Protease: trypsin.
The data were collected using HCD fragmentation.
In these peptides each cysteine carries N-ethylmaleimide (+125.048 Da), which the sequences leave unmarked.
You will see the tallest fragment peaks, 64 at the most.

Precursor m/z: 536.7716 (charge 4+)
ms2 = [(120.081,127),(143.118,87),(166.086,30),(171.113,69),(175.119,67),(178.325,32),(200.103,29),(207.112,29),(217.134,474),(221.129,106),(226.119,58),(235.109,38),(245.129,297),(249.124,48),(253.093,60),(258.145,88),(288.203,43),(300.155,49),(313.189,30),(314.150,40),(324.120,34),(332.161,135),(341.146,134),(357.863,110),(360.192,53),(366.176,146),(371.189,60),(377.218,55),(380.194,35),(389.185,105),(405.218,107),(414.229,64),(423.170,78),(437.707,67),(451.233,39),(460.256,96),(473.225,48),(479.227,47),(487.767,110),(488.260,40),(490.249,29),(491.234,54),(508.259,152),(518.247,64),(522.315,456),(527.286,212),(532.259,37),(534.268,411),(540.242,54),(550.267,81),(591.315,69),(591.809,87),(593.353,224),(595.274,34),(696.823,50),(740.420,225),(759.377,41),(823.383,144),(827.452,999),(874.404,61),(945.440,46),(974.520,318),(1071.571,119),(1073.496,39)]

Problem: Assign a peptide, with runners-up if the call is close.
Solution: DHLPAPQDAQPFSFAPHLR
How sure: 0.99

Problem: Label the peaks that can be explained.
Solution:
827.452 y7
217.134 int. PF-CO
522.315 y4
534.268 b5
974.520 y8
245.129 int. PF
740.420 y6
593.353 y5
527.286 y9-H2O^2
366.176 b3
332.161 int. PFS
341.146 int. PQD
120.081 imm(F)
1071.571 y9
357.863 y9^3
487.767 y8^2
591.809 y10-NH3^2
550.267 int. PFSFA
591.315 y10-H2O^2
437.707 b8^2
175.119 y1
414.229 y7^2
874.404 b8
371.189 b7-H2O^2
253.093 b2
226.119 int. PQ
540.242 int. PQDAQ
473.225 b9^2
479.227 int. PFSF
945.440 b9
288.203 y2
759.377 b7
314.150 int. PFS-H2O
1073.496 b10
235.109 int. FS
380.194 b7^2
200.103 int. AQ
207.112 int. FS-CO

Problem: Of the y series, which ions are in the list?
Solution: y1, y2, y4, y5, y6, y7, y8 and y9.

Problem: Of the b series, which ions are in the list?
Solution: b2, b3, b5, b7, b8, b9 and b10.

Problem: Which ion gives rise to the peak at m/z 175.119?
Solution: The peak at m/z 175.119 comes from y1, that is, the last residue (R), charge 1+.